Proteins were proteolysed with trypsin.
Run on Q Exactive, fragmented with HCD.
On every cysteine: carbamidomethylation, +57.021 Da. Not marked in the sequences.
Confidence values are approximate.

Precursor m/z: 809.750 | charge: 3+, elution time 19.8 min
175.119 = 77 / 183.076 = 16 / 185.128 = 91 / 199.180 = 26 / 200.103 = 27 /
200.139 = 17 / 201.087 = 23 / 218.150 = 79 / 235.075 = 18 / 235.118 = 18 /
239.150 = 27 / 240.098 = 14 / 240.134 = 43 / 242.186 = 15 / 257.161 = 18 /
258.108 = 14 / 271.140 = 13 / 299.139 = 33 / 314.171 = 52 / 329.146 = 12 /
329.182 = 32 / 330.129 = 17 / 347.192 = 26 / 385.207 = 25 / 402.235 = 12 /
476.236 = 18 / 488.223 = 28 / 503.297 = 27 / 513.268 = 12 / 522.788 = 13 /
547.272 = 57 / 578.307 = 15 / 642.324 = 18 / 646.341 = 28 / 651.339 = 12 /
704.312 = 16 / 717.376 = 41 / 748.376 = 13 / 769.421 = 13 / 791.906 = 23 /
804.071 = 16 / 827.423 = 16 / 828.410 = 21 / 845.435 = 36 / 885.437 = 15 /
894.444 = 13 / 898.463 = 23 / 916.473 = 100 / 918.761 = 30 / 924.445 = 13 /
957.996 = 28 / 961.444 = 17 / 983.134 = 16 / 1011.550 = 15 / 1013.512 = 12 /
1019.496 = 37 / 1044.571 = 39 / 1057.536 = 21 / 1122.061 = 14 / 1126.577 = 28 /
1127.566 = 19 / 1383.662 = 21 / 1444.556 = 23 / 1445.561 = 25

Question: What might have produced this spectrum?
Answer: ALEAQKQELDEQKAQAVAEEAK
Assignment confidence: high, 99%
Other candidates: none

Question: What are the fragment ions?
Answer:
- int EA-H2O, 183.076
- b2, 185.128
- int AQ, 200.103
- y2-H2O, 200.139
- int EA, 201.087
- y2, 218.150
- int QE-H2O, 240.098
- int QK, 257.161
- int QE, 258.108
- int AQA, 271.140
- b3, 314.171
- int EAQ, 329.146
- y3-H2O, 329.182
- int AEE, 330.129
- y3, 347.192
- b4, 385.207
- y4, 476.236
- b5, 513.268
- y10 2+, 522.788
- y5, 547.272
- y11-NH3 2+, 578.307
- y6, 646.341
- y12 2+, 651.339
- y7, 717.376
- y20 3+, 748.376
- b7, 769.421
- b14 2+, 791.906
- precursor-NH3 3+, 804.071
- y8-H2O, 827.423
- y8-NH3, 828.410
- y8, 845.435
- y16-NH3 2+, 885.437
- b8, 898.463
- y9, 916.473
- y17 2+, 957.996
- b9, 1011.550
- y18-NH3 2+, 1013.512
- y10, 1044.571
- y19 2+, 1057.536
- y20 2+, 1122.061
- b10, 1126.577
- b12, 1383.662